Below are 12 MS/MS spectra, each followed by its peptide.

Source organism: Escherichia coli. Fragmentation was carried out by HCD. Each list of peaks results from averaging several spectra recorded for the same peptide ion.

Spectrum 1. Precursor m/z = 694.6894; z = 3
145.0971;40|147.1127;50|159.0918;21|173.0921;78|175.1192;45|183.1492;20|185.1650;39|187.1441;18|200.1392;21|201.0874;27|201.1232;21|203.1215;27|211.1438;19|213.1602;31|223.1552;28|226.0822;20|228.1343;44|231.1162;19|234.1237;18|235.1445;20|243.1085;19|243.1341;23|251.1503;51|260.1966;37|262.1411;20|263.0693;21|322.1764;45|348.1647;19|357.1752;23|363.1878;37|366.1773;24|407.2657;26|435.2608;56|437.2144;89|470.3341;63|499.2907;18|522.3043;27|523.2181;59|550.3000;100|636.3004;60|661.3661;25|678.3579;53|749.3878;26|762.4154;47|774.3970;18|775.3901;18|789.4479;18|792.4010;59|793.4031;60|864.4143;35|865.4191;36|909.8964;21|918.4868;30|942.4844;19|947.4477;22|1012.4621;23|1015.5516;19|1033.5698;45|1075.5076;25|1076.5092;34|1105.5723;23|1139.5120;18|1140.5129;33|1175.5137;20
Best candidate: TALNVSGSM(+15.99)TAGTLTSQWLK - 90%
Modified residues: oxidation on M9
Formula: C89H148N24O31S
Source protein: L-cystine transporter TcyP (tcyP, P77529)
Residues: 426-445
Fragment annotation:
ion	m/z
b2+	173.09
y1+	147.11
y6+	762.42
y9+	1033.57
a2+	145.10
y2+	260.20
y5+	661.37
Imm-W	159.09
y9-H2O+	1015.55
b5+	499.29

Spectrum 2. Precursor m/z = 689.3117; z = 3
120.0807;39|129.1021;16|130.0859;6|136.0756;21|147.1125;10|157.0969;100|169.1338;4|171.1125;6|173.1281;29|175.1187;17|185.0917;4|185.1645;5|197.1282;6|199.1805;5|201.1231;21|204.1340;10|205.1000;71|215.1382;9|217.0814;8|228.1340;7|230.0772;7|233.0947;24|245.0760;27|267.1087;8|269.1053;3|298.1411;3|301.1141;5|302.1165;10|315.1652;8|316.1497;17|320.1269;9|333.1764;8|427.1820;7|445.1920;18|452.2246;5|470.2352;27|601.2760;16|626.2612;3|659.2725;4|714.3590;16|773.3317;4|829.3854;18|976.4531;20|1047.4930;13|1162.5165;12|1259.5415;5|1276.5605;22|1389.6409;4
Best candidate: TMSLDEINDAFDLMHEGK - 99%
Modified residues: none
Formula: C87H136N22O32S2
Source protein: S-(hydroxymethyl)glutathione dehydrogenase (frmA, P25437)
Residues: 344-361
Fragment annotation:
ion	m/z
a2+	205.10
Imm-F	120.08
internal SL-CO	173.13
y4+	470.24
internal DE	245.08
b2+	233.09
y11+	1276.56
internal SL	201.12
y8+	976.45
y7+	829.39
internal SLDE	445.19
y3-NH3+	316.15
y1-H2O+	129.10
y5+	601.28
y6+	714.36
y9+	1047.49
y10+	1162.52
y2+	204.13
y1+	147.11
b3-H2O+	302.12
b3+	320.13
internal HE	267.11
y3+	333.18
y3-H2O+	315.17
internal DE-CO	217.08
internal ND	230.08
internal IN	228.13
y1-NH3+	130.09
y11-NH3+	1259.54
y4-H2O+	452.22
internal NDA	301.11
b6-H2O+	659.27
y12+	1389.64
internal MH	269.11

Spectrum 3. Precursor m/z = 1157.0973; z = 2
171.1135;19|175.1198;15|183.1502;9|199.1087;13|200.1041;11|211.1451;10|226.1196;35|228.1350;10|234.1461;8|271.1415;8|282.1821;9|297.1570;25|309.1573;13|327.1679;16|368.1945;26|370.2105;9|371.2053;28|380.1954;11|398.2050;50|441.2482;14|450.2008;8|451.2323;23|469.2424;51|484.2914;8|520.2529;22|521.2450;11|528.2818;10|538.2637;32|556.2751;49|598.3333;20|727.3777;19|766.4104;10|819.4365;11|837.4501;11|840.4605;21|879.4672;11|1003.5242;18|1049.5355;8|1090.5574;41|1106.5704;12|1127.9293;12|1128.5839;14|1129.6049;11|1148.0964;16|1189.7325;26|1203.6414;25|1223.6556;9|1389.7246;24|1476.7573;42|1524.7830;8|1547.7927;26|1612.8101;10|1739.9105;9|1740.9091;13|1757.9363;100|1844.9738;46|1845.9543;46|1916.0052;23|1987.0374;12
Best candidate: TPQAASPLASWLSYLENLHSK - 99%
Modified residues: none
Formula: C105H161N27O32
Source protein: Dihydrofolate synthase/folylpolyglutamate synthase (folC, P08192)
Residues: 6-26
Fragment annotation:
ion	m/z
y15+	1757.94
b5+	469.24
b4+	398.21
b6+	556.28
y16+ M+1	1845.95
y16+	1844.97
y12+	1476.76
y9+	1090.56
internal PQ	226.12
b6-H2O+	538.26
y3+	371.21
y13+	1547.79
internal PQAA	368.19
y10+	1203.64
internal PQA	297.16
y11+	1389.72
y17+	1916.01
b5-H2O+	451.23
y7+	840.46
y5+	598.33
a2+	171.11
y6+	727.38
y8+	1003.52
b3+	327.17
p-H2O++	1148.10
a5+	441.25
b3-H2O+	309.16
y15-NH3+	1740.91
b2+	199.11
y20++	1106.57
y18+	1987.04
y15++	879.47
b9-H2O+	819.44
b9+	837.45
internal QA	200.10
b4-H2O+	380.20
b8+	766.41
a6+	528.28
internal PL	211.15
internal NL	228.14
internal PL-CO	183.15
b12+	1223.66
a4+	370.21
internal PLA	282.18
y15-H2O+	1739.91
y4+	484.29
internal QAA	271.14
y2+	234.15
y19-NH3++	1049.54

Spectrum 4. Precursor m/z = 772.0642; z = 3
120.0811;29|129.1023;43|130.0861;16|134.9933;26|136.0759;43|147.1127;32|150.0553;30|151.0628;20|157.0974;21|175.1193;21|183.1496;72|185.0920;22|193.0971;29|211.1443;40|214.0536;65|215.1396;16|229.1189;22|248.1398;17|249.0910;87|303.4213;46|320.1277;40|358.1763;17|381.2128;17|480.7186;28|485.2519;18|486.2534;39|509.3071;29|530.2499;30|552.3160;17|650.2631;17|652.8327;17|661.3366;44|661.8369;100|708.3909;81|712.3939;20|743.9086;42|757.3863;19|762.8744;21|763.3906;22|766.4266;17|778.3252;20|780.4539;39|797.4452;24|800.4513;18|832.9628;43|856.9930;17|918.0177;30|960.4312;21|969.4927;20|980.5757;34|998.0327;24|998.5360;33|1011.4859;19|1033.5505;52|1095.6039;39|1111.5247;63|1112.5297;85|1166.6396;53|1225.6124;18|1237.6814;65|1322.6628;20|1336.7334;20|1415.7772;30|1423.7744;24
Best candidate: TM(+15.99)AC(+57.02)GIAGLSVAADSLSAIKYAK - 99%
Modified residues: oxidation on M2 and carbamidomethylation on C4
Formula: C99H168N26O33S2
Source protein: Formate acetyltransferase 1 (pflB, P09373)
Residues: 522-544
Fragment annotation:
ion	m/z
b2+	249.09
y12+	1237.68
y11+	1166.64
y21++	1033.55
y1-H2O+	129.10
y17++	832.96
Imm-Y	136.08
b3+	320.13
y7+	780.45
y10+	1095.60
y9+	980.58
y20++ M+1	998.54
y1+	147.11
y19++	918.02
y4+	509.31
y16++	797.45
y14+	1423.77
y20++	998.03
b2-CH4SO+	185.09
b10-H2O+	960.43
y14++	712.39
b8+	778.33
b6+	650.26
y3+	381.21
y1-NH3+	130.09

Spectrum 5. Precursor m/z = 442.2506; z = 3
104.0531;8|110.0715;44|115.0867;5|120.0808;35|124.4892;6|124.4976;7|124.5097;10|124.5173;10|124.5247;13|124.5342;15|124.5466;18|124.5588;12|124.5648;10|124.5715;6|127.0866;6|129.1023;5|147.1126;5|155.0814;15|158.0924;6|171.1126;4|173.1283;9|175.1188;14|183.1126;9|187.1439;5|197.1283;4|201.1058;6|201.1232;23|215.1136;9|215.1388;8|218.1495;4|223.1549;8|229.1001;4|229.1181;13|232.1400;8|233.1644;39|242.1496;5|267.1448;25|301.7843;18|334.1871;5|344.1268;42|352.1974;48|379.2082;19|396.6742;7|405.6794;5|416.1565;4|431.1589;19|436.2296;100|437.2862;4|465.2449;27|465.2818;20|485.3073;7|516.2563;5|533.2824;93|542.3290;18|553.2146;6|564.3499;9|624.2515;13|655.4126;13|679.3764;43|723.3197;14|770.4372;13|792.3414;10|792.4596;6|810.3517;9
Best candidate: TLHLVDLPGFGR - 99%
Modified residues: none
Formula: C61H97N17O16
Source protein: Pimeloyl-[acyl-carrier protein] methyl ester esterase (bioH, P13001)
Residues: 41-52
Fragment annotation:
ion	m/z
y4+	436.23
y5+	533.28
b3+	352.20
Imm-H	110.07
b6+	679.38
Imm-F	120.08
internal HLVD	465.24
y5++	267.14
internal DL-CO	201.12
b4+	465.28
y3+	379.21
internal PG	155.08
y1+	175.12
internal DL	229.12
b5+	564.35
y2-NH3+	215.11
y2+	232.14
b2+	215.14
y1-NH3+	158.09
internal PG-CO	127.09
b7+	792.46
a2+	187.14
y5-NH3+	516.26
b3-H2O+	334.19
b2-H2O+	197.13
a4+	437.29

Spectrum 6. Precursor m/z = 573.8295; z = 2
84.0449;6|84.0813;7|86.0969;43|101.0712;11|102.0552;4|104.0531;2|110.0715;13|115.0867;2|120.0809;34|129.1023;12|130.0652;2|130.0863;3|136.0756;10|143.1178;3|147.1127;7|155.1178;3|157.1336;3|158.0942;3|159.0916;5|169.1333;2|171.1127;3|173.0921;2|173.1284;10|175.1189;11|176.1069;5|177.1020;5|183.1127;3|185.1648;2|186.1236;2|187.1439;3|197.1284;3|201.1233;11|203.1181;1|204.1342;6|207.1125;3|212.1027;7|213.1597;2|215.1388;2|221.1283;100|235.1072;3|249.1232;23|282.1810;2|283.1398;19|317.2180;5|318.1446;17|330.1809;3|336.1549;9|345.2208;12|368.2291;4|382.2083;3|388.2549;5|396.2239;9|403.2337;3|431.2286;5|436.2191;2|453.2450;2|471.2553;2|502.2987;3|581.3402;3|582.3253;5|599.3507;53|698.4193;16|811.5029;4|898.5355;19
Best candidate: TFSIVPNALGK - 99%
Modified residues: none
Formula: C53H87N13O15
Source protein: Formate acetyltransferase 1 (pflB, P09373)
Residues: 667-677
Fragment annotation:
ion	m/z
a2+	221.13
y6+	599.35
Imm-L/I	86.10
Imm-F	120.08
b2+	249.12
internal PNA	283.14
y9+	898.54
b3-H2O+	318.14
y7+	698.42
y1-H2O+	129.10
internal SI	201.12
internal SI-CO	173.13
internal PNAL	396.22
b3+	336.15
internal PN	212.10
Imm-K-NH3	84.08
y1+	147.11
y2+	204.13
y3+	317.22
y4+	388.25
b4-H2O+	431.23
y6-NH3+	582.33
y8+	811.50
y1-NH3+	130.09
internal LG-CO	143.12
internal FS	235.11
internal VP	197.13
internal LG	171.11
y5+	502.30
internal FS-CO	207.11
internal VPNA	382.21
internal SI-H2O	183.11
internal IV-CO	185.16
internal VP-CO	169.13
y2-H2O+	186.12
internal PNALG	453.25
internal IV	213.16

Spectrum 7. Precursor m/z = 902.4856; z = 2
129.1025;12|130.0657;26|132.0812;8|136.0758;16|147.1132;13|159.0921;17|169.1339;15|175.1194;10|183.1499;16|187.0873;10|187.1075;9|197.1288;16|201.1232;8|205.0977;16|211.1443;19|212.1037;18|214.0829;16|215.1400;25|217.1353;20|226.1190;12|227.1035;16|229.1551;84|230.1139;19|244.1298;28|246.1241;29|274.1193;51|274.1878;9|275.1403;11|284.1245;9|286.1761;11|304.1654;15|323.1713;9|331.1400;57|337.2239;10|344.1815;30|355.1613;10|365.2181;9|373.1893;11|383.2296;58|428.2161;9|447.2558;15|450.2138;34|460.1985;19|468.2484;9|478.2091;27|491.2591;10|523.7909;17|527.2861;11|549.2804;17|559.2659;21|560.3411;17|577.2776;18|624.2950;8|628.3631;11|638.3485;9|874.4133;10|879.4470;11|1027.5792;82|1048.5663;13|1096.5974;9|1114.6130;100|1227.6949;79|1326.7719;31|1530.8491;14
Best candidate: SWGFVISPEQILQTAK - 99%
Modified residues: none
Formula: C84H130N20O24
Source protein: Pyruvate/proton symporter BtsT (btsT, P39396)
Residues: 437-452
Fragment annotation:
ion	m/z
y10+	1114.61
y9+	1027.58
y11+	1227.69
b3+	331.14
b2+	274.12
a4+	450.21
y12+	1326.77
a2+	246.12
b4+	478.21
b5-H2O+	559.27
b4-H2O+	460.20
internal QT	230.11
b5+	577.28
internal QT-H2O	212.10
a5+	549.28
y5+	560.34
Imm-W	159.09
internal GF	205.10
internal PE	227.10
y4+	447.26
internal GFV	304.17
y14+	1530.85
y1+	147.11
y1-H2O+	129.10
internal PEQ	355.16
y10-H2O+	1096.60
internal PEQI	468.25
y2-NH3+	201.12

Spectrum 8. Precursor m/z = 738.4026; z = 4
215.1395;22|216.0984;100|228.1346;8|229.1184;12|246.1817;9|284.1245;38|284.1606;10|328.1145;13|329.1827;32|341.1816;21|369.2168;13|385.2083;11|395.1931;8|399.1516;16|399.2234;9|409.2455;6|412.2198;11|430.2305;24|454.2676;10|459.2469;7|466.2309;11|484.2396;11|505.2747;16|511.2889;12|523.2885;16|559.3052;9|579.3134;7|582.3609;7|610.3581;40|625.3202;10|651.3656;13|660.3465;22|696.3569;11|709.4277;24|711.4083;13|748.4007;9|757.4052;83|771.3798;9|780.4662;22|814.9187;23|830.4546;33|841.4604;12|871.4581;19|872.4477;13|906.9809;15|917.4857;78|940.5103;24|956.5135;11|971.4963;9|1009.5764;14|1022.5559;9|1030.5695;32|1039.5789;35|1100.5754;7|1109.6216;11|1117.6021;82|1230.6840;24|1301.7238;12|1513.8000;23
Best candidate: TNLTPDKLGVVALDPDALSISGLHNYVK - 99%
Modified residues: none
Formula: C132H216N34O42
Source protein: Lipopolysaccharide export system permease protein LptG (lptG, P0ADC6)
Residues: 232-259
Fragment annotation:
ion	m/z
b2+	216.10
y14++	757.41
y10+	1117.60
y8+	917.49
internal PDKLGV	610.36
internal PDA	284.12
b10+	1039.58
y7+	830.45
b3+	329.18
y9+	1030.57
b4+	430.23
b9+	940.51
y11+	1230.68
y14+	1513.80
y15++	814.92
internal LT	215.14
y5+	660.35
internal PDK	341.18
y16++	871.46
internal DPDA	399.15
y4+	523.29
y14+++	505.27
y17++	906.98
internal DPD	328.11
y12++	651.37
b10-H2O++	511.29
internal LD	229.12
y12+	1301.72
internal PDALS	484.24
b4-H2O+	412.22
y18++	956.51
internal PDKL	454.27
y10++	559.31
y14-H2O++	748.40
b10-NH3+	1022.56
internal VALD	399.22
y2+	246.18
internal NL	228.13
y8++	459.25
y10-NH3+	1100.58
y3+	409.25

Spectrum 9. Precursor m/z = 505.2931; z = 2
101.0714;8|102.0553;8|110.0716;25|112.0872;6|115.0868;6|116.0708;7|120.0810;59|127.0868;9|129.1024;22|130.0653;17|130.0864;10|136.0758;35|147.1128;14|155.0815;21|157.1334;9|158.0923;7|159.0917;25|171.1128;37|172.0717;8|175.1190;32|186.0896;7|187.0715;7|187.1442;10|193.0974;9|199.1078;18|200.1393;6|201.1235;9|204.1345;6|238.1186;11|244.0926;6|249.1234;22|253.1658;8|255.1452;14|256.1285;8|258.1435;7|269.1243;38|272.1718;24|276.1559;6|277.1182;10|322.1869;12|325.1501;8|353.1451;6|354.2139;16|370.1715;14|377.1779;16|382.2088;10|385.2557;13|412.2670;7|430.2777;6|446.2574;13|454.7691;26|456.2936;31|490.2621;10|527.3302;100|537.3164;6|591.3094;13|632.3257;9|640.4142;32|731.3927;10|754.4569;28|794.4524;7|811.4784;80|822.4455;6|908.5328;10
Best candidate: TPGNIAAIRP - 99%
Modified residues: none
Formula: C44H76N14O13
Source protein: Cell shape-determining protein MreB (mreB, P0A9X4)
Residues: 66-75
Fragment annotation:
ion	m/z
y5+	527.33
y8+	811.48
internal PGN	269.12
a2+	171.11
y6+	640.41
y4+	456.29
y7+	754.46
y9++	454.77
y2+	272.17
internal PG	155.08
b2+	199.11
b4+	370.17
y2-NH3+	255.15
y3+	385.26
y9-NH3++	446.26
b3-H2O+	238.12
y9+	908.53
internal PGNI	382.21
internal PG-CO	127.09
b3+	256.13
internal GN	172.07
y8-NH3+	794.45
internal AAIR	412.27
y1+	116.07
b4-NH3+	353.15
Imm-R-NH3	112.09

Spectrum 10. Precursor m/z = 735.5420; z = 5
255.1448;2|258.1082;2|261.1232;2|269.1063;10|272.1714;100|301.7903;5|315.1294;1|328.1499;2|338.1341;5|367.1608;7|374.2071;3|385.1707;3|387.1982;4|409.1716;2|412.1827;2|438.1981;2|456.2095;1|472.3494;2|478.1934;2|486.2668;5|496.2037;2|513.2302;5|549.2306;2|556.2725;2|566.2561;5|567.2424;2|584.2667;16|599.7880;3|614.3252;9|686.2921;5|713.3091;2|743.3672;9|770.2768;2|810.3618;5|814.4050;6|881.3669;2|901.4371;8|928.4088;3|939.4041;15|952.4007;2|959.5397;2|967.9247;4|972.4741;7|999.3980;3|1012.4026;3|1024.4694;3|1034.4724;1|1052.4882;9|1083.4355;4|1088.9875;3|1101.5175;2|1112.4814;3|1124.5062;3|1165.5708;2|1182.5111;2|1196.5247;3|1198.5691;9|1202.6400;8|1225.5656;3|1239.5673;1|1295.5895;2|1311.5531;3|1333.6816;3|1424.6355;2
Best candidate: TPEGQAPEEIIMDQHEEIEAVEPEASAEQVDPR - 99%
Modified residues: none
Formula: C154H241N41O61S
Source protein: Protein GrpE (grpE, P09372)
Residues: 8-40
Fragment annotation:
ion	m/z
y2+	272.17
b6+	584.27
b9+	939.40
y6+	743.37
y11+	1198.57
b10+	1052.49
y5+	614.33
y8+	901.44
y9+	972.47
b4-H2O+	367.16
y7+	814.41
b8+	810.36
y4+	486.27
b5+	513.23
b6-H2O+	566.26
b17++	967.92
y3+	387.20
b19++	1088.99
y11++	599.79
b4+	385.17
b20++	1124.51
b18++	1024.47
y10+	1101.52
b6-NH3+	567.24
y2-NH3+	255.14
internal EQ	258.11
b11+	1165.57
internal PEGQ	412.18
a6+	556.27
b5-NH3+	496.20
b3+	328.15
internal PEASA	456.21
internal EGQ	315.13
b10-H2O+	1034.47

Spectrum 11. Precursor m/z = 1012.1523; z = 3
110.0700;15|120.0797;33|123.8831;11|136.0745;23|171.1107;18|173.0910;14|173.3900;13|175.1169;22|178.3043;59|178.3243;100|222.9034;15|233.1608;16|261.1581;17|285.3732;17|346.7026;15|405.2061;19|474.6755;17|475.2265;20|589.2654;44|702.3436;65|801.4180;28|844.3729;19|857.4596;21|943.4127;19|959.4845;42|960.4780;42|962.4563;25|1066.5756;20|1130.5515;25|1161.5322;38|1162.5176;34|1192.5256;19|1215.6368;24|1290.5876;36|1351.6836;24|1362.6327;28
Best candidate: TAIM(+15.99)EN(+0.98)AHLVLSAASFAESDGTVINNEGR - 90%
Modified residues: oxidation on M4 and deamidation on N6
Formula: C127H204N36O48S
Source protein: NADH-quinone oxidoreductase subunit G (nuoG, P33602)
Residues: 598-626
Fragment annotation:
ion	m/z
y6+	702.34
y5+	589.27
y9+ M+1	960.48
y9+	959.48
y11+	1161.53
y12+	1290.59
y11+ M+1	1162.52
Imm-F	120.08
y7+	801.42
y1+	175.12
y4+	475.23
Imm-H	110.07
b2+	173.09

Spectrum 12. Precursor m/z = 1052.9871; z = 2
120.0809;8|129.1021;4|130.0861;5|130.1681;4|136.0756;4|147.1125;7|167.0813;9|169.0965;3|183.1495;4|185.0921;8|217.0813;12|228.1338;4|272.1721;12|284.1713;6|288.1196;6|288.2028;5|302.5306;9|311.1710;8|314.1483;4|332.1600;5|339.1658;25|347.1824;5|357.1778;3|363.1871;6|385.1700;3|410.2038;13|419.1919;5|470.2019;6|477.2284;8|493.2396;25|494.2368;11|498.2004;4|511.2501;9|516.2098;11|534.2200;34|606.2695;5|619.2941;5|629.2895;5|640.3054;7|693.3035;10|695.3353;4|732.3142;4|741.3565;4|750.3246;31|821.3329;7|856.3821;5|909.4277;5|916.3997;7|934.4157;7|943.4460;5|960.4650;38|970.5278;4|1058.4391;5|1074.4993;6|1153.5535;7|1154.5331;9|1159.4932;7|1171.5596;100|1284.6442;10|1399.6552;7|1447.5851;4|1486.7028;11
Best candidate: TDAPSFSDIPNPIGSENSEK - 99%
Modified residues: none
Formula: C89H137N23O36
Fragment annotation:
ion	m/z
y11+	1171.56
y9+	960.47
internal PSFSD	534.22
y7+	750.32
b2+	217.08
y14+	1486.70
y6+	693.30
y12+	1284.64
y11-NH3+	1154.53
internal PS-H2O	167.08
y4+	477.23
Imm-F	120.08
internal PS	185.09
b9+	934.42
b9-H2O+	916.40
y1+	147.11
b8+	821.33
y11-H2O+	1153.55
y13+	1399.66
b3+	288.12
y10+	1074.50
y3+	363.19
internal PSFS	419.19
y17++	909.43
y1-NH3+	130.09
y9-NH3+	943.45
y5+	606.27
internal PSF	332.16
y1-H2O+	129.10
y7-H2O+	732.31
internal PSF-H2O	314.15
a4+	357.18
b4+	385.17
internal AP	169.10